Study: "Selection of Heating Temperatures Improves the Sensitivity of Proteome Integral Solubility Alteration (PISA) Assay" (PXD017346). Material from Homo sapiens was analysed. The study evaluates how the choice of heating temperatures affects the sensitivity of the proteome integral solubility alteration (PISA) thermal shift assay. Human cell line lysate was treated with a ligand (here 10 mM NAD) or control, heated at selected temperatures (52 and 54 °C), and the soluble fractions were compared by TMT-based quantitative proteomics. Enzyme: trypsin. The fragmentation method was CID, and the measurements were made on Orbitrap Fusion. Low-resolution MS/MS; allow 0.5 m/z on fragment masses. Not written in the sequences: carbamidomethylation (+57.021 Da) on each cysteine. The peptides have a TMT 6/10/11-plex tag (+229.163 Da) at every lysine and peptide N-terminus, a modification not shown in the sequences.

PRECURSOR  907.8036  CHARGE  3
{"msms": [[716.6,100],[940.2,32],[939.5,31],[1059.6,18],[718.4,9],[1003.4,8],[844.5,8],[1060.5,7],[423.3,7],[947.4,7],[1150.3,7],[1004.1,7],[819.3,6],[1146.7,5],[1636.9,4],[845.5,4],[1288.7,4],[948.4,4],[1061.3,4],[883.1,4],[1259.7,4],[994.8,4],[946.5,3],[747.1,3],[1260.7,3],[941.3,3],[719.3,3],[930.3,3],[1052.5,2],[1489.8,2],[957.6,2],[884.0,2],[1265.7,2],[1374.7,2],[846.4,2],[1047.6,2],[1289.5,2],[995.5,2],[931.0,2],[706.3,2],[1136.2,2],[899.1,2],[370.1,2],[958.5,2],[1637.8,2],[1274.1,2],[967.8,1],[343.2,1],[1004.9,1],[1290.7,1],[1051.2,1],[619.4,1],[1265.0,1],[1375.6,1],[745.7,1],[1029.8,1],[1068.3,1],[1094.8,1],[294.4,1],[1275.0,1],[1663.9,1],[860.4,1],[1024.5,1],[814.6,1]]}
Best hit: LSCQPMLSLDDFQLQPPVTFR
P(correct): 0.99
PTMs: only the fixed ones
Chemical formula: C119[13C]4H194N29[15N]O35S2
Matched intensity: 64%
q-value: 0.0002
Protein: Nucleoplasmin-3 (NPM3, O75607)
Position in protein: 103-123
Protein's organism: Homo sapiens
Observed mass: 2720.389 Da
Order not fixed by the main ion series: L1-Q4, P5-M6, S8-L9, P16-V18, T19-R21
Peaks accounted for:
716.6: y6+
939.5: b14++
1059.6: b7+
718.4: b4+
1003.4: b15++
844.5: y7+
1060.5: b7+ 13C
423.3: y3+
1150.3: b18++
1636.9: b12+
845.5: y7+ 13C
883.1: b13++
1259.7: b9+
946.5: b6+
1260.7: b9+ 13C
719.3: b4+ 13C
1489.8: b11+
957.6: y8+
1374.7: b10+
958.5: y8+ 13C
1637.8: b12+ 13C
1375.6: b10+ 13C